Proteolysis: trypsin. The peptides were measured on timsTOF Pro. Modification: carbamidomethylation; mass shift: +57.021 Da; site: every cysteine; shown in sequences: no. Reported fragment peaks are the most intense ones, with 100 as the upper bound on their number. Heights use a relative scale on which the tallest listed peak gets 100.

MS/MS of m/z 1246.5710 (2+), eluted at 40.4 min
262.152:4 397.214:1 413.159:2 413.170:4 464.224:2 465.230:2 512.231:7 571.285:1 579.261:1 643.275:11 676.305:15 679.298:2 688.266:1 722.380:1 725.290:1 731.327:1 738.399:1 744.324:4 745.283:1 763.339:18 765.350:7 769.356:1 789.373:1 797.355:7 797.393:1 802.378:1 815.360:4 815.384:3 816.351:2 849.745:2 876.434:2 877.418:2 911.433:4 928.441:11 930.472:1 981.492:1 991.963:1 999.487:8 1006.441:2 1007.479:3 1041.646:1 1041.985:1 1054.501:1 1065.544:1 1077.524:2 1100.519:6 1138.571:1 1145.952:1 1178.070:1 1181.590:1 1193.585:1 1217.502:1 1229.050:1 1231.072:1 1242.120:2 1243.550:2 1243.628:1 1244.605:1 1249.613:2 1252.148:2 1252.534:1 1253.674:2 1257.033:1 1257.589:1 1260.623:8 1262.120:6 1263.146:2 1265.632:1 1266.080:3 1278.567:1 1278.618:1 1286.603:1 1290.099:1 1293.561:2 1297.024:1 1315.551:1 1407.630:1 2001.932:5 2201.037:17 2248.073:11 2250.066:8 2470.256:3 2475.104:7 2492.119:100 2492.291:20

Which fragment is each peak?
y(2) = 262.15, b(4) = 413.17, y(4) = 464.22, b(5) = 512.23, y(5) = 579.26, b(6) = 643.28, y(6) = 676.31, b(7) = 744.32, y(7) = 763.34, b(8)-H2O = 797.36, b(8) = 815.36, y(8) = 876.43, b(9) = 928.44, b(10) = 999.49, y(22) = 2248.07, p = 2492.12

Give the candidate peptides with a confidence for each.
DEPAVMTALASNDTAEISPDAMSR
Conf.: 0.99